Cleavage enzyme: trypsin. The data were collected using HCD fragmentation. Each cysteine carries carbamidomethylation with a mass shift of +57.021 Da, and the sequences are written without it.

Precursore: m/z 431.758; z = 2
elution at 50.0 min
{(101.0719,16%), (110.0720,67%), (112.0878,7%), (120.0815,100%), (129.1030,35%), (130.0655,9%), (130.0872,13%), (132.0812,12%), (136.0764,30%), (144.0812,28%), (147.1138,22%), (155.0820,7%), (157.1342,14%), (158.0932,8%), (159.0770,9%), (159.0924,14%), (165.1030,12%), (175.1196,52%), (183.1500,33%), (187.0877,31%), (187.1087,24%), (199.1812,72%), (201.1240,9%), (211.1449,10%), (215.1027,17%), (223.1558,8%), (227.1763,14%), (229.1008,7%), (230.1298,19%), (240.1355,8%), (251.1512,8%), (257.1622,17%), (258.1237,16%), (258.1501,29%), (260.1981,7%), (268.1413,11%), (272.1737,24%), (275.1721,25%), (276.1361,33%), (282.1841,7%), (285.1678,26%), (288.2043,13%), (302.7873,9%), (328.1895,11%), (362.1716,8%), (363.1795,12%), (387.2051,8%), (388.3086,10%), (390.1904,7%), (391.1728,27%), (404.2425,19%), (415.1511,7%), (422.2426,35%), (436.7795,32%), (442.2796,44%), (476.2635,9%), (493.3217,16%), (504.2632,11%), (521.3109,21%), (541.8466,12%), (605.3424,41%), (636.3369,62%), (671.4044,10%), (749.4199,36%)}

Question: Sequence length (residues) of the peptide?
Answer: The peptide is 7 residues long.

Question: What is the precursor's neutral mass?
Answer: Take the m/z, subtract 1.00728, multiply what remains by 2, and you get 861.501 Da.

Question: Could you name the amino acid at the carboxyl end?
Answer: It is lysine (K).

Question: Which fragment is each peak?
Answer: 147.1138 (y1); 275.1721 (y2); 422.2426 (y3); 521.3109 (y4); 636.3369 (y5); 749.4199 (y6); 227.1763 (b2); 129.1030 (y1-H2O); 130.0872 (y1-NH3); 257.1622 (y2-H2O); 199.1812 (a2); 328.1895 (int(LDV)); 362.1716 (int(DVF)); 101.0719 (immonium Q); 120.0815 (immonium F)

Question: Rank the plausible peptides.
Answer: ILDVFQK 99%

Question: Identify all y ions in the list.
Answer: y1, y2, y3, y4, y5 and y6.

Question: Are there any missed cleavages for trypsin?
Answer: It has none.